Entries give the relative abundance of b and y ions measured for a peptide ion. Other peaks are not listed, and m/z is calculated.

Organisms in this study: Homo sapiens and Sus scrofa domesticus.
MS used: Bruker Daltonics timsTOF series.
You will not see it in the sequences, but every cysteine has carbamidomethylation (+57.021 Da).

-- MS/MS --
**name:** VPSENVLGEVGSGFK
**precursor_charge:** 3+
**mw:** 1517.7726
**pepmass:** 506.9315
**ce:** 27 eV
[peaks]
351.203 151 <y3>
413.203 25 <b4>
438.235 225 <y4>
495.256 933 <y5>
527.246 615 <b5>
594.325 648 <y6>
626.314 999 <b6>
710.359 228 <y14²⁺>
723.367 233 <y7>
739.398 192 <b7>
780.389 527 <y8>
796.420 203 <b8>
893.473 91 <y9>
925.463 25 <b9>
992.541 80 <y10>
1024.531 25 <b10>

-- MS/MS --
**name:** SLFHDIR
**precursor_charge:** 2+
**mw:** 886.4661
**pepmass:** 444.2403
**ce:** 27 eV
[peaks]
288.203 999 <y2>
403.230 333 <y3>
485.251 390 <b4>
540.289 716 <y4>
600.278 312 <b5>
687.357 794 <y5>
800.441 361 <y6>

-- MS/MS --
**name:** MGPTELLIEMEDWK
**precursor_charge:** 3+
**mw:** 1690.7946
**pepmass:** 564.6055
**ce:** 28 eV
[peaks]
333.192 681 <y2>
448.219 397 <y3>
577.262 999 <y4>
629.296 976 <b6>
708.302 840 <y5>
742.380 681 <b7>
837.345 954 <y6>
855.464 375 <b8>
950.429 545 <y7>

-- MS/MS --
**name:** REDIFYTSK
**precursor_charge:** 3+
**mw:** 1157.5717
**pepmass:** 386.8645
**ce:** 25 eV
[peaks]
234.145 142 <y2>
249.632 264 <y4²⁺>
286.151 62 <b2>
335.193 284 <y3>
401.178 999 <b3>
498.256 502 <y4>
514.262 948 <b4>
645.324 111 <y5>
661.330 437 <b5>

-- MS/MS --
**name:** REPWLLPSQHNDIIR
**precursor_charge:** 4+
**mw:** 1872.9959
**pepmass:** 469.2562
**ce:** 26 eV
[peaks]
286.151 471 <b2>
383.204 528 <b3>
384.212 999 <y6²⁺>
398.229 631 <b6²⁺>
401.287 631 <y3>
491.757 782 <y8²⁺>
516.314 659 <y4>
540.283 971 <y9²⁺>
569.283 669 <b4>
630.357 867 <y5>
682.367 716 <b5>
767.416 198 <y6>
795.451 330 <b6>
895.474 198 <y7>
982.506 500 <y8>

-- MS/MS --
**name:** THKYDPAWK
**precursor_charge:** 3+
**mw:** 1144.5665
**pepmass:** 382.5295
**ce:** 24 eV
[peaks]
323.153 144 <b5²⁺>
333.192 999 <y2>
404.229 697 <y3>
501.282 402 <y4>
530.272 539 <b4>
645.299 381 <b5>
742.352 388 <b6>
813.389 467 <b7>

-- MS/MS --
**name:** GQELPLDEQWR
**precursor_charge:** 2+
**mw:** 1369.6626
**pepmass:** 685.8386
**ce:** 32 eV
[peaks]
315.130 729 <b3>
428.214 999 <b4>
489.257 278 <y3>
525.267 491 <b5>
618.299 539 <y4>
733.326 404 <y5>
846.410 325 <y6>
943.463 460 <y7>
1056.547 190 <y8>
1185.590 626 <y9>

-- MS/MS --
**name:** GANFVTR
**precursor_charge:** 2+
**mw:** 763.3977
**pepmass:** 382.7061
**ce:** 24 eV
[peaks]
276.167 506 <y2>
375.235 856 <y3>
390.177 791 <b4>
522.303 895 <y4>
636.346 999 <y5>

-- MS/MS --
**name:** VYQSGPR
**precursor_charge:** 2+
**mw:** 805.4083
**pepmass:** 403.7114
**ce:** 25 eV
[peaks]
272.172 240 <y2>
329.193 487 <y3>
416.225 291 <y4>
544.284 999 <y5>
707.347 409 <y6>

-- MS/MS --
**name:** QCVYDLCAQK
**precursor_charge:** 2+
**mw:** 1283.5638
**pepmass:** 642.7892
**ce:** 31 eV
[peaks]
388.165 763 <b3>
619.323 819 <y5>
734.350 874 <y6>
897.413 860 <y7>
996.482 819 <y8>
1010.407 999 <b8>

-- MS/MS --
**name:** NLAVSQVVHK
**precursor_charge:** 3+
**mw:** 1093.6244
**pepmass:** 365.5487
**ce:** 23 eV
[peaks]
228.134 520 <b2>
284.172 711 <y2>
299.171 535 <b3>
349.203 387 <y6²⁺>
383.240 915 <y3>
398.240 563 <b4>
398.737 654 <y7²⁺>
482.309 598 <y4>
610.367 450 <y5>
697.399 999 <y6>
796.468 183 <y7>
867.505 345 <y8>